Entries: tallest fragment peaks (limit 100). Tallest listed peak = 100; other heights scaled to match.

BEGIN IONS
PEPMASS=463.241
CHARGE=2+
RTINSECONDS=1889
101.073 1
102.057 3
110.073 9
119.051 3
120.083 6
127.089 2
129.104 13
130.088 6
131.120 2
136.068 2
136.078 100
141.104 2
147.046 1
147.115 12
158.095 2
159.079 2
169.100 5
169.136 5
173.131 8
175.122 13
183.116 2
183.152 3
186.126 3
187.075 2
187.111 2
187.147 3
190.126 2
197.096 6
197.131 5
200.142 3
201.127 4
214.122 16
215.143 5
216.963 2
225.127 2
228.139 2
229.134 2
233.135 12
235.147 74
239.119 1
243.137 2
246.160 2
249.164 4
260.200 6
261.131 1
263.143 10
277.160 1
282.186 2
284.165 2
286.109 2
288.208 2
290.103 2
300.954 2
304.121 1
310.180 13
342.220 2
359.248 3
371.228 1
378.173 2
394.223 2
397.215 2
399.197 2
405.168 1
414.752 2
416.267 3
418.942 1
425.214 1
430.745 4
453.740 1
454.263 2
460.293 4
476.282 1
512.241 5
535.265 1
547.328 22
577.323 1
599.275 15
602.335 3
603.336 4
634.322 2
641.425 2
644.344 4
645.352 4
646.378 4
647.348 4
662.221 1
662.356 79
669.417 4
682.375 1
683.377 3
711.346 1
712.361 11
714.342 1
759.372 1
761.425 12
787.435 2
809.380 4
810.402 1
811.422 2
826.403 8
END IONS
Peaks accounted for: 129.104 [y1-H2O], 130.088 [y1-NH3], 136.078 [immonium Y], 147.115 [y1], 186.126 [a2], 197.096 [b2-NH3], 214.122 [b2], 290.103 [int. SSD], 310.180 [y2], 397.215 [b4-NH3], 512.241 [y4], 599.275 [y5], 712.361 [y6], 809.380 [y7-NH3], 826.403 [y7]
Top candidate: VNISSDYK (0.99)
Modifications: none; Elemental formula: C40H64N10O15; Calculated mass: 924.4553 Da; Intensity explained: 34%; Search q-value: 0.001; Protein's organism: Brochothrix thermosphacta
Another precursor seems to contribute: YVDSTLAR (2+), giving 175.122 [y1], 246.160 [y2], 263.143 [b2], 359.248 [y3], 378.173 [b3], 460.293 [y4], 547.328 [y5], 662.356 [y6], 761.425 [y7]

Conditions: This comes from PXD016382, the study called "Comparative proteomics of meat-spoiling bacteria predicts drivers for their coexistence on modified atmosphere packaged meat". Experimental condition: material: bacterial cells; medium: meat simulation medium; time: exponential growth phase. Digestion of the proteins employed trypsin. Acquisition details: instrument Q Exactive HF-X, fragmentation HCD.